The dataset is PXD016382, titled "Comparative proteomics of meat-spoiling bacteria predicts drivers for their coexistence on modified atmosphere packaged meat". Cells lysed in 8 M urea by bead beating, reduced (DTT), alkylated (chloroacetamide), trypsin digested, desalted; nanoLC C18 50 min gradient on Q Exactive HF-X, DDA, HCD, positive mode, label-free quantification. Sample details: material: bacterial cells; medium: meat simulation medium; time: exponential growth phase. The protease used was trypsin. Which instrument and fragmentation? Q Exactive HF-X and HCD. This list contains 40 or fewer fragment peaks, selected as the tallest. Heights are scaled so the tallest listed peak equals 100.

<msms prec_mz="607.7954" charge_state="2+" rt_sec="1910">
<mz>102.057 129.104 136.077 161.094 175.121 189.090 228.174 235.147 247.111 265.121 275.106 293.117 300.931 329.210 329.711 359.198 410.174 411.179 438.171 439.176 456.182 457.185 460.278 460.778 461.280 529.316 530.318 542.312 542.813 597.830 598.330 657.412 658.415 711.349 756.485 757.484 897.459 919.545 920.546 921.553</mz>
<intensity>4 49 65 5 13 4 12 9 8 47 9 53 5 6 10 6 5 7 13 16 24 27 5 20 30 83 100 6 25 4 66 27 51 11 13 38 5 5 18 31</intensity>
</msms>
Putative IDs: {"TSESVSAGHPDK": "30%"}
Fragment matches: 129.104 y1-H2O, 161.094 a2, 189.090 b2, 359.198 y3, 711.349 y7, 897.459 y9